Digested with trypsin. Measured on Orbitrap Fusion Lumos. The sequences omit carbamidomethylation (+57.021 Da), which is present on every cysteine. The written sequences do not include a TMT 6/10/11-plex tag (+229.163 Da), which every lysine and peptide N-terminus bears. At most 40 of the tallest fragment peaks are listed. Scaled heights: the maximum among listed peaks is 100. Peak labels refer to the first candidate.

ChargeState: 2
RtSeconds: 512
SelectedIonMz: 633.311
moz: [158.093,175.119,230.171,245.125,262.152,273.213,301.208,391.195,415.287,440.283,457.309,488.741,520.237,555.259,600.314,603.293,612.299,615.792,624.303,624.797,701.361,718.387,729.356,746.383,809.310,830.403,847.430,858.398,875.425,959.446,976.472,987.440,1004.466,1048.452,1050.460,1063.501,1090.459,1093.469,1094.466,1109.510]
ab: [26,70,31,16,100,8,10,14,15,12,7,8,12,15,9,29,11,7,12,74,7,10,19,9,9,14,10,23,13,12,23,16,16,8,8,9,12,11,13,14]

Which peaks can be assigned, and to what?
175.119 [y1] | 262.152 [y2] | 391.195 [y3] | 520.237 [y4] | 809.310 [y6] | 301.208 [b1] | 457.309 [b2] | 746.383 [b4] | 875.425 [b5] | 1004.466 [b6] | 158.093 [y1-NH3] | 245.125 [y2-NH3] | 440.283 [b2-NH3] | 600.314 [b3-NH3] | 729.356 [b4-NH3] | 858.398 [b5-NH3] | 987.440 [b6-NH3] | 273.213 [a1] | 718.387 [a4] | 847.430 [a5] | 976.472 [a6] | 624.303 [precursor-H2O(2+)] | 624.797 [precursor-NH3(2+)] | 230.171 [cleaved tag]

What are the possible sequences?
ARCEEESR
Est. probability: 99%